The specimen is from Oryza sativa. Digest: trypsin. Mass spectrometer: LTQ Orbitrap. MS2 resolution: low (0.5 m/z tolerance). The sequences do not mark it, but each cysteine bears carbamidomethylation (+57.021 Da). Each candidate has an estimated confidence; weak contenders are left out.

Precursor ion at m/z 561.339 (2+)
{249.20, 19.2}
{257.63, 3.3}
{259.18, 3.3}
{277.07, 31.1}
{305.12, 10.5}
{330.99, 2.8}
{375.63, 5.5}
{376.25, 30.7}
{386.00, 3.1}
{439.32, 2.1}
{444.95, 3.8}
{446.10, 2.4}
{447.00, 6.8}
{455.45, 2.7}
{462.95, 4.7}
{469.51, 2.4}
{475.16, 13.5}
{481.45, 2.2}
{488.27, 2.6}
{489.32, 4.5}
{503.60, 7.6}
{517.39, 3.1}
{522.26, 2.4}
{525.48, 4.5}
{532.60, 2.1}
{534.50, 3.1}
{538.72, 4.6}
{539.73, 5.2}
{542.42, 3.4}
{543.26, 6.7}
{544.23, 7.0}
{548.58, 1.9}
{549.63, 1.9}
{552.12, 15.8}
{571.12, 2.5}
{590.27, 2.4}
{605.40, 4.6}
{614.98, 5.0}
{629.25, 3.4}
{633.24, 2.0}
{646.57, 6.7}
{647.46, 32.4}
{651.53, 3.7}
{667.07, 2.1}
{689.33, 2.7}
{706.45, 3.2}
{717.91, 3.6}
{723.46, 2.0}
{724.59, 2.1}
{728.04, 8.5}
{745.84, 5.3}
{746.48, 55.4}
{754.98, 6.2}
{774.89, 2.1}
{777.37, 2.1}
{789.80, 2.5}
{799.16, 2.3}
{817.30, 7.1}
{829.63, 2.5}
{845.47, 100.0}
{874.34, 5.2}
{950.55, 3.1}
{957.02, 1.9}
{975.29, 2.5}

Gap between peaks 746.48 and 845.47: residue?
The two peaks differ by 98.99; this matches valine (V), residue mass 99.07.

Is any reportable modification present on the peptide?
No, none.

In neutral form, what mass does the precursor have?
1120.663 Da, i.e. (m/z − 1.00728) × 2.

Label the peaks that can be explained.
* 249.20 = a2
* 259.18 = b2-H2O
* 277.07 = b2
* 305.12 = y3
* 376.25 = y4 or b3
* 475.16 = b4
* 489.32 = y5
* 543.26 = y6-NH3
* 544.23 = b5-H2O
* 552.12 = parent-H2O++
* 629.25 = y7-H2O
* 633.24 = b6
* 647.46 = y7
* 746.48 = y8
* 817.30 = b8
* 845.47 = y9
* 874.34 = b9

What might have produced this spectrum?
LYVVSALAGTK
Estimated confidence: 99%
Runners-up: nothing close

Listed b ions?
b2, b4, b6, b8 and b9.